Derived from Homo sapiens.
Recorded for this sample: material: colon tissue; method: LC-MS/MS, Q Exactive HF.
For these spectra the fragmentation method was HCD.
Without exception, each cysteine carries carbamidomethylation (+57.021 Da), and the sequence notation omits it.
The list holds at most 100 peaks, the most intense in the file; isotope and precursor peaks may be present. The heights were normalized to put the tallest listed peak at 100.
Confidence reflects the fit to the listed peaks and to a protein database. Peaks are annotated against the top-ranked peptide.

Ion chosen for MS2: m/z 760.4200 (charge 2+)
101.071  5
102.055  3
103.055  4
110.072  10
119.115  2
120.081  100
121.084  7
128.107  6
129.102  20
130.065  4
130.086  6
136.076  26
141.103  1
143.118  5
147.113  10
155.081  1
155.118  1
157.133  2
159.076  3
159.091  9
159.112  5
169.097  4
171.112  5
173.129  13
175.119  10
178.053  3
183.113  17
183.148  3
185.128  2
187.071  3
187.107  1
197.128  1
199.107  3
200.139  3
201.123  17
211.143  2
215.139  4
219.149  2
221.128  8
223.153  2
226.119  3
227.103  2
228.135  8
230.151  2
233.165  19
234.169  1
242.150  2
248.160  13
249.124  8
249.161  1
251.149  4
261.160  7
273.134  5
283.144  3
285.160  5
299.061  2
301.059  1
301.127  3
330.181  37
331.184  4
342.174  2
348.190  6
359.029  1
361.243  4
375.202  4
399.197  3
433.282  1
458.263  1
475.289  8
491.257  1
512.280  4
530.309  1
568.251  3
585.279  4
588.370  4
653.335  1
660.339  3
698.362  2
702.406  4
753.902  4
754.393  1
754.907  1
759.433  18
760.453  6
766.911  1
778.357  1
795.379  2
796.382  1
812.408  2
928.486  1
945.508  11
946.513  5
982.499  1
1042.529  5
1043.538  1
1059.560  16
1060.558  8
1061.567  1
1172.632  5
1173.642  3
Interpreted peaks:
147.113  y1 +K
248.160  y2 +T
361.243  y3 +I
475.289  y4 +N
588.370  y5 +L
702.406  y6 +N
945.508  y8 +WG
1059.560  y9 +N
1172.632  y10 +I
201.123  b2 +VT
348.190  b3 +F
129.102  y1-18
130.086  y1-17
230.151  y2-18
458.263  y4-17
928.486  y8-17
1042.529  y9-17
183.113  b2-18
330.181  b3-18
173.129  a2
197.128  internal IT-18
200.139  internal IN-28
215.139  internal IT
221.128  internal TF-28
228.135  internal IN
233.165  internal FI-28
249.124  internal TF
261.160  internal FI
273.134  internal NW-28
301.127  internal NW
342.174  internal NLN
375.202  internal FIN
399.197  internal GNLN
120.081  immonium F
159.091  immonium W
121.084  immonium F isotope
234.169  internal FI-28 isotope
249.161  y2 isotope
331.184  b3-18 isotope
946.513  y8 isotope
1043.538  y9-17 isotope
1060.558  y9 isotope
1061.567  y9 2nd isotope
1173.642  y10 isotope
Best match: VTFINWGNLNITK (very strong)
Mods: none; Formula: C71H110N18O19; Precursor error: +3.9 ppm; Organism: Homo sapiens; Stretches of unproven order: V1-T2, W6-G7